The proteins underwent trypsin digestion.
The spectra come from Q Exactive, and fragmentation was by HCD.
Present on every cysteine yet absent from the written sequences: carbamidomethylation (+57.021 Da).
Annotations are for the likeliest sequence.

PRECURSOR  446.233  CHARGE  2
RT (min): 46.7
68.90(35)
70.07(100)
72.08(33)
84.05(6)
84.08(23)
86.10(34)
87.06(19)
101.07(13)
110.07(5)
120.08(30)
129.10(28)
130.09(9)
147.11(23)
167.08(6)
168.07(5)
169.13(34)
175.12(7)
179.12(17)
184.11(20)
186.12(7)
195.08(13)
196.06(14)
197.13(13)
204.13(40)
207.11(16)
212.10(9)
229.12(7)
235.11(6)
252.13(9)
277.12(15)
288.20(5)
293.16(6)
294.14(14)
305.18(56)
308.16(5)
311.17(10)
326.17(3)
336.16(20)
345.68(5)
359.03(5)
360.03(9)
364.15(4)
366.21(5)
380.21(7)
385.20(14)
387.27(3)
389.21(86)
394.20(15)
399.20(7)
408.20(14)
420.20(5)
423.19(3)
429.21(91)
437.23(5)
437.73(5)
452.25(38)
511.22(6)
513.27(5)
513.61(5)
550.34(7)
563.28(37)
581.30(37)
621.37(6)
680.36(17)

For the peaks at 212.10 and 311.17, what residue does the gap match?
Taking the difference yields 99.07, in agreement with valine (V), residue mass 99.07.

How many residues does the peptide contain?
Number of residues: 8.

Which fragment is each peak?
70.07 is imm P, 72.08 is imm V, 84.05 is imm E-H2O, 84.08 is imm K-NH3, 87.06 is a1, 120.08 is imm F, 129.10 is y1-H2O, 130.09 is y1-NH3, 147.11 is y1, 169.13 is internal-PV-CO, 184.11 is a2, 186.12 is y2-H2O, 195.08 is b2-NH3, 197.13 is internal-PV, 204.13 is y2, 212.10 is b2, 229.12 is internal-VE, 277.12 is internal-EF, 293.16 is b3-H2O, 294.14 is b3-NH3, 305.18 is y3, 308.16 is internal-PVE-H2O, 311.17 is b3, 326.17 is internal-PVE, 380.21 is y7-H2O²⁺, 389.21 is y7²⁺, 423.19 is b4-NH3, 437.23 is precursor-H2O²⁺, 452.25 is y4, 563.28 is y5-H2O, 581.30 is y5, 680.36 is y6

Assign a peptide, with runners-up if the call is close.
{"NPVEFTGK": "99%"}

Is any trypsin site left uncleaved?
No site was missed.

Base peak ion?
m/z 70.07 = imm P; the immonium ion of proline.

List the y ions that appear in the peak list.
y1, y2, y3, y4, y5, y6 and y7.